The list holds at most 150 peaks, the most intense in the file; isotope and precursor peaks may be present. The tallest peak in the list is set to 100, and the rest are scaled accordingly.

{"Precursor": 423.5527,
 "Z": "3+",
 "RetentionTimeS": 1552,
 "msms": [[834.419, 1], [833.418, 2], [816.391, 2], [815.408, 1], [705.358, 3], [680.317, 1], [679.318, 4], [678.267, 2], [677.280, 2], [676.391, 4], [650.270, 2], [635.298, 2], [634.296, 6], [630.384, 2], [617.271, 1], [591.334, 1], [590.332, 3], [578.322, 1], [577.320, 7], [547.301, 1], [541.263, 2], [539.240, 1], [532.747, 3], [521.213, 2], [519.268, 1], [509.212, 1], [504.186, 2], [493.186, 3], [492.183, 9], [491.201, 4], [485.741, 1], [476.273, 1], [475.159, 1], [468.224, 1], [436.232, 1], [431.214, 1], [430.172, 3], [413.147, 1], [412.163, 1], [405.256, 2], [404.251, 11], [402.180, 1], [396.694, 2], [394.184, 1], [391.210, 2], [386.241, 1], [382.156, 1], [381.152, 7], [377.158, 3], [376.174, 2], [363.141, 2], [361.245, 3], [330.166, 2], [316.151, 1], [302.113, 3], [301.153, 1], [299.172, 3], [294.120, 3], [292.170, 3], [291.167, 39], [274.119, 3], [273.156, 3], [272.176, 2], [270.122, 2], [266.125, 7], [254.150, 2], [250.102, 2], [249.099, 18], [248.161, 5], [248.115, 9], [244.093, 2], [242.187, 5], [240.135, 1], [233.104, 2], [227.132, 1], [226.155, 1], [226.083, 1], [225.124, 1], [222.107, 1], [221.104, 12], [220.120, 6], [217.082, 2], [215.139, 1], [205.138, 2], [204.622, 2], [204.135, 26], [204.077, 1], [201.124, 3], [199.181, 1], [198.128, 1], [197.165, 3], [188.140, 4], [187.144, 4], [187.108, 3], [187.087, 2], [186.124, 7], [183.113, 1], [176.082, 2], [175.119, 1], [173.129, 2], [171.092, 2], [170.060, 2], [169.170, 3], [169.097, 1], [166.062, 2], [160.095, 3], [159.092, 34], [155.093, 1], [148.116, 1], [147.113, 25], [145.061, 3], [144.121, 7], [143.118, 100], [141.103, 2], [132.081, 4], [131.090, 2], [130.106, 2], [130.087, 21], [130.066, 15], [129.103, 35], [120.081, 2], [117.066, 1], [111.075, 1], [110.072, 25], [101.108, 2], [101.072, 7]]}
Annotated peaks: 143.118 a1, 291.167 y3, 129.103 y1-18, 159.092 immonium W, 204.135 y2, 147.113 y1, 110.072 immonium H, 130.087 y1-17, 404.251 y4, 266.125 QH internal, 186.124 y2-18, 144.121 a1 isotope, 381.152 HQD internal, 101.072 immonium Q, 679.318 b5, 160.095 immonium W isotope, 292.170 y3 isotope, 590.332 y5, 302.113 DW internal, 430.172 QDW internal, 187.108 y2-17, 273.156 y3-18, 201.124 LS internal, 299.172 b2, 274.119 DW-28 internal, 145.061 SG internal, 705.358 y6, 541.263 y9-17^2, 244.093 QD internal, 816.391 y7-17, 130.106 y1-18 isotope, 205.138 y2 isotope, 173.129 LS-28 internal, 131.090 y1-17 isotope, 101.108 immonium K, 833.418 y7, 405.256 y4 isotope, 183.113 LS-18 internal, 680.317 b5 isotope, 394.184 QHQ internal, 148.116 y1 isotope, 509.212 QHQD internal, 815.408 y7-18, 591.334 y5 isotope, 436.232 b3, 111.075 immonium H isotope, 382.156 HQD internal isotope, 386.241 y4-18, 834.419 y7 isotope, 485.741 y8^2, 117.066 SG-28 internal
Shortlist:
* (+57.02)-IQHQDWLSGK: 70%

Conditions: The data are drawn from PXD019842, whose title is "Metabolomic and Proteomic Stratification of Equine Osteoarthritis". The analysed material came from Equus caballus. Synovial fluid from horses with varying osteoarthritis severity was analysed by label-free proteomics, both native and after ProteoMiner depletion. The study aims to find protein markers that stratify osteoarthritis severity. Proteolytic enzyme: trypsin. The instrument was Q Exactive.